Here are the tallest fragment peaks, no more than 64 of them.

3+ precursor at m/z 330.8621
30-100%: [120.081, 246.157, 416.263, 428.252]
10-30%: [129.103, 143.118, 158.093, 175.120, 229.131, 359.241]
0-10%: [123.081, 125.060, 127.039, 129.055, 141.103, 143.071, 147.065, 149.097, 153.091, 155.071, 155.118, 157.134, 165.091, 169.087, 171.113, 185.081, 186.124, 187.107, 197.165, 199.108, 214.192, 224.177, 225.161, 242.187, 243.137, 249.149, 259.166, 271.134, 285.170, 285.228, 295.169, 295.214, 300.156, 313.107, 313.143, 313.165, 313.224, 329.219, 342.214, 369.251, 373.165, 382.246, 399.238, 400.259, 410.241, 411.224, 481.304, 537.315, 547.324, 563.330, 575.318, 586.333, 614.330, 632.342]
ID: KIADFGLAR (65%); KLADFGLAR (35%)
I/L variants: identical fragment masses.
Observed mass: 989.564 Da
Peak identities (best match): 120.08 -> F immonium, 143.12 -> internal GL-CO, 158.09 -> y1-NH3+, 171.11 -> internal GL, 175.12 -> y1+, 214.19 -> a2+, 224.18 -> b2-H2O+, 225.16 -> b2-NH3+, 229.13 -> y2-NH3+, 242.19 -> b2+, 246.16 -> y2+, 285.23 -> a3+, 295.21 -> b3-H2O+, 300.16 -> internal IAD, 313.22 -> b3+, 342.21 -> y3-NH3+, 359.24 -> y3+, 399.24 -> y4-NH3+, 400.26 -> a4+, 410.24 -> b4-H2O+, 411.22 -> b4-NH3+, 416.26 -> y4+, 428.25 -> b4+, 547.32 -> a5+, 563.33 -> y5+, 575.32 -> b5+, 614.33 -> b6-H2O+, 632.34 -> b6+

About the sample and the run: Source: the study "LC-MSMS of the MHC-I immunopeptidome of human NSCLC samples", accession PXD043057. Biological source: Homo sapiens. Sample details: material: lung tumor tissue; clinical group: non-small cell lung carcinoma; extract: MHC class I immunoprecipitation (W6/32), eluted peptides. No protease step here; the peptides were measured undigested. Instrument | orbitrap.